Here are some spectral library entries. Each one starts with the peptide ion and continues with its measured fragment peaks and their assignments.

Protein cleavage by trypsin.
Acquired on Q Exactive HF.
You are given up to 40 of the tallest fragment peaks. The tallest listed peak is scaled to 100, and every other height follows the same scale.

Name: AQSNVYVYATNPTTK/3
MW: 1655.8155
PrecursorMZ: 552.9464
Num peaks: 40
120.081 7
129.102 32 y1-H2O
136.076 100 immonium Y
147.113 8 y1
174.160 15
183.076 5 b2-NH3
194.048 7
200.103 11 b2
202.082 8 int SN
207.113 9 int YA-CO
216.098 5 int QS
235.107 6 int YA
235.144 8 int VY-CO
248.160 5 y2
263.138 5 int VY
287.135 4 b3
301.150 15 int SNV
355.069 6
377.182 5 int NVY
428.249 6 y4-H2O
439.224 6 y8-H2O++
446.260 41 y4
483.219 6 b5-NH3
500.245 34 b5
521.743 10
535.351 5
560.304 14 y5
618.291 4
646.279 11 b6-NH3
661.350 37 y6
663.308 20 b6
714.376 9 y7-H2O
732.387 44 y7
745.352 9 b7-NH3
745.416 4
762.379 12 b7
877.440 9 y8-H2O
895.450 58 y8
976.508 4 y9-H2O
994.520 12 y9
Probability correct: 99%

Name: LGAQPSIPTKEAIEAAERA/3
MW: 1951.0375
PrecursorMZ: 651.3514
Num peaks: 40
129.102 61
143.118 11 a2
171.113 23 b2
174.160 53
185.092 7
200.103 12
242.150 12 b3
257.124 9 int GAQ
259.177 21
280.165 10
331.169 7
370.209 16 b4
517.273 14 y5
565.303 8
568.345 11
571.322 11
572.318 30
575.780 7
580.328 15
615.846 24
639.382 8
640.367 6 int PTKEAI
643.340 39 y12++
646.315 19 y6
699.882 7 y13++
759.400 10 y7
783.423 7
791.925 74 y15++
792.426 100 y15++ isotope
805.419 7
830.436 10 y8
847.441 12 y16-NH3++
869.472 8
892.483 12
919.983 10 y18++
920.485 16 y18++ isotope
959.478 13 y9
1057.531 20
1128.568 8
1285.675 26 y12
Probability correct: 99%

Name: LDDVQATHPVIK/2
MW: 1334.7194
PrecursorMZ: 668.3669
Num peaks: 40
129.102 11 y1-H2O
130.086 7 y1-NH3
136.076 8
147.113 17 y1
183.113 7
187.108 19
201.123 9 a2
225.043 6
229.118 22 b2
260.197 16 y2
338.182 16
344.145 100 b3
355.070 12
359.028 42
361.025 11
397.208 10
415.218 32 a4
429.088 8
438.258 10 y8-H2O++
438.751 10 y8-NH3++
443.212 19 b4
456.317 69 y4
496.798 9 y9++
554.312 15 y10++
575.364 7
593.375 17 y5
611.823 16 y11++
659.360 9 parent-H2O++
694.423 35 y6
765.461 75 y7
862.408 10 b8-H2O
875.506 14 y8-H2O
876.492 37 y8-NH3
880.409 10 b8
893.518 68 y8
992.586 13 y9
1076.538 13 b10
1107.615 16 y10
1189.620 13 b11
1222.636 14 y11
Probability correct: 99%

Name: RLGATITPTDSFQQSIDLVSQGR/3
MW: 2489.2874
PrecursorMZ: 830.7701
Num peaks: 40
120.081 10 immonium F
129.102 44
174.160 100
232.140 6 y2
360.199 7 y3
383.155 5
401.166 4 int PTDS
447.230 33 y4
546.299 19 y5
548.292 5 b11-H2O++
557.297 5 b11++
612.382 15 b6
643.255 10
659.382 13 y6
676.293 6 int PTDSFQ
696.827 4
702.335 4
710.330 7
713.429 40 b7
719.329 4
719.835 5
729.841 5
736.856 6
745.860 6
759.391 24
774.409 37 y7
793.403 4 b15-H2O++
793.901 6 b15-H2O++ isotope
887.492 15 y8
974.525 30 y9
1026.555 11 b10
1085.561 6 y10-NH3
1095.576 8 b11-H2O
1102.582 16 y10
1113.590 9 b11
1230.641 7 y11
1232.663 5 a12
1260.656 14 b12
1299.552 6
1388.717 8 b13
Probability correct: 99%

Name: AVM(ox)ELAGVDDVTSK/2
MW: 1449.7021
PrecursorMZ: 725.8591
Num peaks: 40
129.102 33 y1-H2O
143.118 11 a2
147.113 7 y1
171.113 7 b2
174.160 24
207.112 8
234.144 6 y2
235.107 11
243.133 6 int EL
277.084 31 int M(ox)E
318.147 21 b3
335.192 19 y3
390.168 22 int M(ox)EL
404.147 6
434.259 6 y4
447.189 30 b4
461.205 8 int M(ox)ELA
532.278 9 a5
549.287 10 y5
557.340 9
560.273 13 b5
622.793 6
631.308 8 b6
631.800 6 y12-H2O++
640.802 8 y12++
645.374 11
646.369 8
664.313 21 y6
708.331 7
717.367 10
763.379 6 y7
820.402 81 y8
846.410 15
891.439 100 y9
975.458 19
1004.521 33 y10
1104.493 19
1133.564 26 y11
1217.578 7 b12
1280.599 8 y12
Probability correct: 99%